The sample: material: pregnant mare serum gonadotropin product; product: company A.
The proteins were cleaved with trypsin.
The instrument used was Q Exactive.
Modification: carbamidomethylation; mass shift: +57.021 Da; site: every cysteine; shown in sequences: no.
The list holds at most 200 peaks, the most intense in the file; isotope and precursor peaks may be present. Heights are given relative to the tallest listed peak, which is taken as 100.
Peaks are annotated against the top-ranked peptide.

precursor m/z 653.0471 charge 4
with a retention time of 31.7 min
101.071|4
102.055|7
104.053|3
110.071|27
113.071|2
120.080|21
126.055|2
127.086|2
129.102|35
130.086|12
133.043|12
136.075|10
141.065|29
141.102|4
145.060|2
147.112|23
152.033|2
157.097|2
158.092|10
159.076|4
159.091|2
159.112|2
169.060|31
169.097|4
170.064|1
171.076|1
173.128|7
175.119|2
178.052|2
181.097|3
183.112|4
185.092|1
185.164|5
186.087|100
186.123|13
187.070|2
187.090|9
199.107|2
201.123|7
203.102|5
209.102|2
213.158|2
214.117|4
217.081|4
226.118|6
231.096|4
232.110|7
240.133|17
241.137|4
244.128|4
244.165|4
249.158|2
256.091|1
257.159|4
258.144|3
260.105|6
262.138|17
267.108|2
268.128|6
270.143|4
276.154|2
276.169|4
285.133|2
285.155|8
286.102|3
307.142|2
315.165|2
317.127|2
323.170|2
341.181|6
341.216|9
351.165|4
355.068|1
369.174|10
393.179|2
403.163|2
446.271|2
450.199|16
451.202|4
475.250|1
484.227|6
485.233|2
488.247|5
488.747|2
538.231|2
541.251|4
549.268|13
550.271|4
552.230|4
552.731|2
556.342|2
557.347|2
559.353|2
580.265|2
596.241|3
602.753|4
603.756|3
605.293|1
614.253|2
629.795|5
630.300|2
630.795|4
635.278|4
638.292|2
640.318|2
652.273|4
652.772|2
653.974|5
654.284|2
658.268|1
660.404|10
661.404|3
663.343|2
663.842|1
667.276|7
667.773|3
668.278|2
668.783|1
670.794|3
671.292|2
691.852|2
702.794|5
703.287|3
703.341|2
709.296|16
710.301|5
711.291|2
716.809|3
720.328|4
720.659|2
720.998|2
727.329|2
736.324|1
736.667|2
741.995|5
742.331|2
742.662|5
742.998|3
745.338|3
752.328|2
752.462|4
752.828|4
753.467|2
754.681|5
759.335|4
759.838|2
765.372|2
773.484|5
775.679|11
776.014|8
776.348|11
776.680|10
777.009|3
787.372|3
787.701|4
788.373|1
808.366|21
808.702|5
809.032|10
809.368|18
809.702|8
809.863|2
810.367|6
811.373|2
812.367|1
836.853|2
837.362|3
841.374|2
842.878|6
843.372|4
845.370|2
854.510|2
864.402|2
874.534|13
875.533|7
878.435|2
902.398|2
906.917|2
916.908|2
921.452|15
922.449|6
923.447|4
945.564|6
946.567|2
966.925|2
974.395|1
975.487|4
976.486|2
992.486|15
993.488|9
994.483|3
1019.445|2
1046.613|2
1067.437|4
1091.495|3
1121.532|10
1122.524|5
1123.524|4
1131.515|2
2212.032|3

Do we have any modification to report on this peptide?
Yes, specifically oxidation on M8.

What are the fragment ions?
y1 = 147.112, y2 = 262.138, y3 = 393.179, y4 = 450.199, y5 = 549.268, y6 = 709.296, y7 = 808.366, y8 = 921.452, y9 = 992.486, y10 = 1121.532, y11^2+ = 629.795, y18^3+ = 741.995, y19^3+ = 775.679, b2 = 186.087, b3 = 285.155, y1-H2O = 129.102, y1-NH3 = 130.086, y2-H2O = 244.128, y13-NH3^2+ = 759.335, b2-NH3 = 169.060, b3-NH3 = 268.128, b4-NH3 = 369.174, a2 = 158.092, a3 = 257.159, VG internal = 157.097, VT-CO internal = 173.128, VT-H2O internal = 183.112, IV-CO internal = 185.164, NV-CO internal = 186.123, VT internal = 201.123, TE-CO internal = 203.102, IV internal = 213.158, NV internal = 214.117, TE internal = 231.096, VC-CO internal = 232.110, VC internal = 260.105, HE internal = 267.108, FH internal = 285.133, NVT internal = 315.165, CVG internal = 317.127, VGMD internal = 403.163, Imm-Q = 101.071, Imm-E = 102.055, Imm-M = 104.053, Imm-H = 110.071, Imm-F = 120.080, Imm-C(cam) = 133.043, b2-NH3 isotope = 170.064, b2 isotope = 187.090, y4 isotope = 451.202, y5 isotope = 550.271, y11^2+ isotope = 630.300, y6 isotope = 710.301, y18^3+ isotope = 742.331, y13-NH3^2+ isotope = 759.838, y19^3+ isotope = 776.014, y19^3+ 2nd isotope = 776.348, y19^3+ 3rd isotope = 776.680, y7 isotope = 809.368, y7 2nd isotope = 810.367, y7 3rd isotope = 811.373, y8 isotope = 922.449, y8 2nd isotope = 923.447, y9 isotope = 993.488, y9 2nd isotope = 994.483

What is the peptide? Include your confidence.
ANVTEEQM[Oxidation]REFHEAIVCVGMDK (secure)

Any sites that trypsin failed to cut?
The enzyme failed to cut after R9, giving a count of 1.